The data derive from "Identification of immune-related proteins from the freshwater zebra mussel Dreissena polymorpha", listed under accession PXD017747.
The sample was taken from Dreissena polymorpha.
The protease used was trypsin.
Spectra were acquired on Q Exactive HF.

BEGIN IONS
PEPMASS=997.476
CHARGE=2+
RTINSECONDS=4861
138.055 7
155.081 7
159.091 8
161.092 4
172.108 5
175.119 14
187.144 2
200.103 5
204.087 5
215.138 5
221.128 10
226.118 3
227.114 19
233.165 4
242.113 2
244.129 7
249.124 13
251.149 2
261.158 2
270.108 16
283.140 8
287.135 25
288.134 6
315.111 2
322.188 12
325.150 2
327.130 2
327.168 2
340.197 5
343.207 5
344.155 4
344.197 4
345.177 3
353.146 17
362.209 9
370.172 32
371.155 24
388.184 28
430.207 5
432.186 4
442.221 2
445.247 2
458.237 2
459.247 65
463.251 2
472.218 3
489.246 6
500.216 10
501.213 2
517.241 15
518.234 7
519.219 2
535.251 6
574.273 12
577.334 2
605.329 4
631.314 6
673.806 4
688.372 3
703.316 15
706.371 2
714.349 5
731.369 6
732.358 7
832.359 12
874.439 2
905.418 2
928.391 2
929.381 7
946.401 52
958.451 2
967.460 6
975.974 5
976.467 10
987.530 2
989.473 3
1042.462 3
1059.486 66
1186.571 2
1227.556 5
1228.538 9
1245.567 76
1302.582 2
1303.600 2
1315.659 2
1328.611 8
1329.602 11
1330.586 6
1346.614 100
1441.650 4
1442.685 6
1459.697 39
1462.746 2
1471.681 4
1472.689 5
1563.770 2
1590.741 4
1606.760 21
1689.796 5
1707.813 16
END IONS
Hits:
* DK(carb)TFLTWLNEEDHFR (high)
Modified residues: carbamylation on K2; Formula: C90H128N24O28; Theoretical neutral mass: 1992.9330 Da; Matched intensity: 75%; Protein: Arginine kinase (DPMN_045310, A0A9D4I1A3); Location: 268-282; Taxon: Dreissena polymorpha
What each peak is: Imm-W 159.091 | y1 175.119 | internal LT-CO 187.144 | internal LT 215.138 | internal TF-CO 221.128 | internal FL-CO 233.165 | internal TF 249.124 | internal FL 261.158 | b2-NH3 270.108 | b2 287.135 | internal TW 288.134 | y2 322.188 | internal TFL-H2O 344.197 | internal TFL 362.209 | b3-H2O 370.172 | b3-NH3 371.155 | b3 388.184 | y3-NH3 442.221 | y3 459.247 | b4-H2O 517.241 | b4 535.251 | y4 574.273 | b5-NH3 631.314 | y10++ 673.806 | y5 703.316 | b6-H2O 731.369 | b6-NH3 732.358 | y6 832.359 | y7-H2O 928.391 | y7-NH3 929.381 | y7 946.401 | y8-NH3 1042.462 | y8 1059.486 | y9-H2O 1227.556 | y9-NH3 1228.538 | y9 1245.567 | y10-H2O 1328.611 | y10 1346.614 | y11 1459.697 | y12 1606.760 | y13-H2O 1689.796 | y13 1707.813